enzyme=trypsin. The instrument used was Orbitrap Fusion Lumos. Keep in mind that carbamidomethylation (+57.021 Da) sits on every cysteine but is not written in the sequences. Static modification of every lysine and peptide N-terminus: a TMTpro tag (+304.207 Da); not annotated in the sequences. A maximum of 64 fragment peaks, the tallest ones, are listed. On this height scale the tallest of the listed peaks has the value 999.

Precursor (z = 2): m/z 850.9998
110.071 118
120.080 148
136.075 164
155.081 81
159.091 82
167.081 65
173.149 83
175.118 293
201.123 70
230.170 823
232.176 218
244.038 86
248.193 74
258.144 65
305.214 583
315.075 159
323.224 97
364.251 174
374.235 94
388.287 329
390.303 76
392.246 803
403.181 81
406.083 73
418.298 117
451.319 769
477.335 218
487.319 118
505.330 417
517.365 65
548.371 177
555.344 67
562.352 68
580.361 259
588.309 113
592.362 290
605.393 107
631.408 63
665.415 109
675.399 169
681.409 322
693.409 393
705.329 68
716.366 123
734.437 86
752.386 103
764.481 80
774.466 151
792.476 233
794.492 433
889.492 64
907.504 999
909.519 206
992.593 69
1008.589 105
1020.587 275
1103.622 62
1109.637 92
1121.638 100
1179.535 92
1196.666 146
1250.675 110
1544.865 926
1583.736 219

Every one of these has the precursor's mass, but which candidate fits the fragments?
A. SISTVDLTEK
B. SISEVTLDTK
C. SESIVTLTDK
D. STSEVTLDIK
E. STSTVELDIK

SISTVDLTEK, listed as A.

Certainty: almost certain
Peak assignments: 201.123 = int(IS) | 305.214 = whole tag | 364.251 = a1+ | 392.246 = b1+ | 403.181 = int(STVD) | 451.319 = y1+ | 477.335 = a2+ | 487.319 = b2-H2O+ | 505.330 = b2+ | 562.352 = y2-H2O+ | 580.361 = y2+ | 592.362 = b3+ | 665.415 = a4+ | 675.399 = b4-H2O+ | 681.409 = y3+ | 693.409 = b4+ | 764.481 = a5+ | 774.466 = b5-H2O+ | 792.476 = b5+ | 794.492 = y4+ | 889.492 = b6-H2O+ | 907.504 = b6+ | 909.519 = y5+ | 992.593 = a7+ | 1008.589 = y6+ | 1020.587 = b7+ | 1103.622 = b8-H2O+ | 1109.637 = y7+ | 1121.638 = b8+ | 1196.666 = y8+ | 1250.675 = b9+